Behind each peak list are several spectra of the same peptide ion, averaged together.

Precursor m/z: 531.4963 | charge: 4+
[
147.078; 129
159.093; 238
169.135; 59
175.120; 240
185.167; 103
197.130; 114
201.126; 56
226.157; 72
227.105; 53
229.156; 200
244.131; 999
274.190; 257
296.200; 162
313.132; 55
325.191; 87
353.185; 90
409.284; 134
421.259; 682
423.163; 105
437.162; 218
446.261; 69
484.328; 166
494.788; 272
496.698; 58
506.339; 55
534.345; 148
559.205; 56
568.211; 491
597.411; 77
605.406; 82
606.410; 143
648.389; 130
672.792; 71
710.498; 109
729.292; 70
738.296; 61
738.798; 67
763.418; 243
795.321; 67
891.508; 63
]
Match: GSWLDFEFDPKDNLFVR plus a potassium ion in place of a proton (+37.956 Da), site not determined
P(correct): 99%
Protein: DNA-directed RNA polymerase subunit beta (rpoB, P0A8V2)
Protein positions: 181-197
Organism: Escherichia coli
Annotation:
[
147.078; 129 = none
159.093; 238 = W immonium
169.135; 59 = none
175.120; 240 = y1
185.167; 103 = none
197.130; 114 = none
201.126; 56 = none
226.157; 72 = none
227.105; 53 = none
229.156; 200 = none
244.131; 999 = none
274.190; 257 = y2
296.200; 162 = none
313.132; 55 = b3-H2O
325.191; 87 = none
353.185; 90 = none
409.284; 134 = none
421.259; 682 = y3
423.163; 105 = none
437.162; 218 = none
446.261; 69 = y7^2
484.328; 166 = none
494.788; 272 = y8^2
496.698; 58 = none
506.339; 55 = none
534.345; 148 = y4
559.205; 56 = none
568.211; 491 = none
597.411; 77 = none
605.406; 82 = none
606.410; 143 = none
648.389; 130 = y5
672.792; 71 = none
710.498; 109 = none
729.292; 70 = b12-H2O^2
738.296; 61 = b12^2
738.798; 67 = b12^2 isotope
763.418; 243 = y6
795.321; 67 = b13^2
891.508; 63 = y7
]

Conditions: The sample was taken from Escherichia coli. The peptide ions were fragmented by HCD.